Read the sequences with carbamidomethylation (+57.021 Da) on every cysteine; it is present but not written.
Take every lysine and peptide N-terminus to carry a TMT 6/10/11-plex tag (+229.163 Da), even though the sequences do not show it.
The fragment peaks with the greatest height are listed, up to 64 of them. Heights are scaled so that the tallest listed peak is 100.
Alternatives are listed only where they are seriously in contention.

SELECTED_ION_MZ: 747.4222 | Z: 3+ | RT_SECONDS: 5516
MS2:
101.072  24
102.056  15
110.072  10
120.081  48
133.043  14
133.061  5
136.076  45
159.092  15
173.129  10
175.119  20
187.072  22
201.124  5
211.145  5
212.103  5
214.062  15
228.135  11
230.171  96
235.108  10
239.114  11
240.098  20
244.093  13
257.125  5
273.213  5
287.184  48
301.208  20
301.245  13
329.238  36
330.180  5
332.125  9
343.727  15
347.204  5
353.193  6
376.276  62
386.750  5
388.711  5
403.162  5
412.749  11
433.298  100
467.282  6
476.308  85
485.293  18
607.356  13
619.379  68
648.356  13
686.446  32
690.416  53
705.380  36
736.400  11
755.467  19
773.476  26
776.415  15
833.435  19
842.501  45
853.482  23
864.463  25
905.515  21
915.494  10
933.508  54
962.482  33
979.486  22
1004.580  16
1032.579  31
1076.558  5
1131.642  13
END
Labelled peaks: 376.276 y1 | 433.298 y2 | 619.379 y3 | 690.416 y4 | 853.482 y5 | 329.238 b1 | 476.308 b2 | 686.446 b4 | 773.476 b5 | 933.508 b6 | 1032.579 b7 | 1131.642 b8 | 755.467 b5-H2O | 915.494 b6-H2O | 301.245 a1 | 905.515 a6 | 1004.580 a7 | 173.129 internal-LS-CO | 201.124 internal-LS | 211.145 internal-PL | 228.135 internal-VQ | 235.108 internal-YA | 257.125 internal-QQ | 101.072 Q immonium | 120.081 F immonium | 133.043 C(cam) immonium | 136.076 Y immonium | 159.092 W immonium | 230.171 cleaved tag
Call: VFPLSCVVQQYAWGK (very likely)
Mass error: +9.7 ppm
Intensity explained: 64%
Backbone bonds with an ion: 12 of 14
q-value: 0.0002
Protein: Mannose-6-phosphate isomerase (Mpi, Q924M7)
Protein positions: 6-20
Protein's organism: Mus musculus
Precursor neutral mass: 2239.245 Da

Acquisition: The sample was sourced from Mus musculus. Enzymatic digestion was performed using trypsin. Measured on Q Exactive HF.